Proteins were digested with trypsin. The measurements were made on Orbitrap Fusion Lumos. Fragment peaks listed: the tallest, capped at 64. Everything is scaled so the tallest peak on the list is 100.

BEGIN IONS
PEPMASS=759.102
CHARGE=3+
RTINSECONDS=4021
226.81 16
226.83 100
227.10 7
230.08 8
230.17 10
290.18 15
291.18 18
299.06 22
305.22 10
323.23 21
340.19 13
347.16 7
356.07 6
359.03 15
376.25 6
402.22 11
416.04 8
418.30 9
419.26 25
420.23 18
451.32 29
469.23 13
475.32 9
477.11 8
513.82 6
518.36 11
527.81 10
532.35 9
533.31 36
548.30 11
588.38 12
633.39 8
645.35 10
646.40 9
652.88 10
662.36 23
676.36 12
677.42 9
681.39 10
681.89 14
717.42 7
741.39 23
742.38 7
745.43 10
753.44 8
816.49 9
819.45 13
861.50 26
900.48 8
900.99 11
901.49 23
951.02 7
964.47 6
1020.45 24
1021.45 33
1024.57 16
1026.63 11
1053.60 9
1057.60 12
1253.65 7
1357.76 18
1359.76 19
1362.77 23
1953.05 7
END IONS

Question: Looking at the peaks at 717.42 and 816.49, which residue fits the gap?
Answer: The interval measures 99.07 and matches valine (V), residue mass 99.07.

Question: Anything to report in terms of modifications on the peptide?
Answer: Yes, a TMTpro tag on the N-terminus and a TMTpro tag on K15.

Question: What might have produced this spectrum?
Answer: (tmtpro)-AGVTLDYPQPIVEHK(tmtpro)
Match probability: 98%

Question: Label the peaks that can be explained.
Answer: 451.32 (y1) | 588.38 (y2) | 717.42 (y3) | 816.49 (y4) | 1026.63 (y6) | 513.82 (y6 2+) | 376.25 (b1) | 532.35 (b3) | 633.39 (b4) | 861.50 (b6) | 1024.57 (b7) | 753.44 (precursor-NH3 3+) | 305.22 (cleaved tag)